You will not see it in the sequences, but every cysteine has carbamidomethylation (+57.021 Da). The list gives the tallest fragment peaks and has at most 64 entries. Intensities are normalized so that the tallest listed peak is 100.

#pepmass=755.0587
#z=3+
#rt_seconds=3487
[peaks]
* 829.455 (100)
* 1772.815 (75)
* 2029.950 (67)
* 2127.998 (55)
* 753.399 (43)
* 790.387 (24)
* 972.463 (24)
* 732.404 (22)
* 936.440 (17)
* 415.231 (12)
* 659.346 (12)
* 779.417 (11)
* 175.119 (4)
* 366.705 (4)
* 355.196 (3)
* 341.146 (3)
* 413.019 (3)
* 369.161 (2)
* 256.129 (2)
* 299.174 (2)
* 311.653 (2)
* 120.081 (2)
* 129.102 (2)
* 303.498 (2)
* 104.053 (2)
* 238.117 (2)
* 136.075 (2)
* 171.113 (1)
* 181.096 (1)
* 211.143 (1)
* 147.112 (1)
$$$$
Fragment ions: {"175.119": "y1 +R", "732.404": "y6", "366.705": "y6 2+", "829.455": "y7 +P", "415.231": "y7 2+", "299.174": "b3-H2O", "238.117": "internal-TPG-H2O", "256.129": "internal-TPG", "341.146": "internal-PGGE", "120.081": "immonium F"}
Top hit: KTSTIFTPGGESEVPPVFVDR
Confidence in the match: 60%
Other candidates: none found
Precursor neutral mass: 2262.154 Da

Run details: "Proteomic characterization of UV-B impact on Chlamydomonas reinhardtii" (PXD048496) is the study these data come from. The sample was obtained from Chlamydomonas reinhardtii. The study examines how UV-B exposure changes the proteome of the green alga Chlamydomonas reinhardtii, with attention to photoprotection and light-harvesting complex proteins. Cells were exposed to UV-B or kept under a UV-B-blocking filter, both under dim white light, for 16 h, in three biological replicates each. Experimental condition: material: cells, membrane-enriched pellet; treatment: UV-B; time: 16 h; medium: High Salt Medium. Peptides were generated by digestion with trypsin. Analysis was carried out on Q Exactive HF.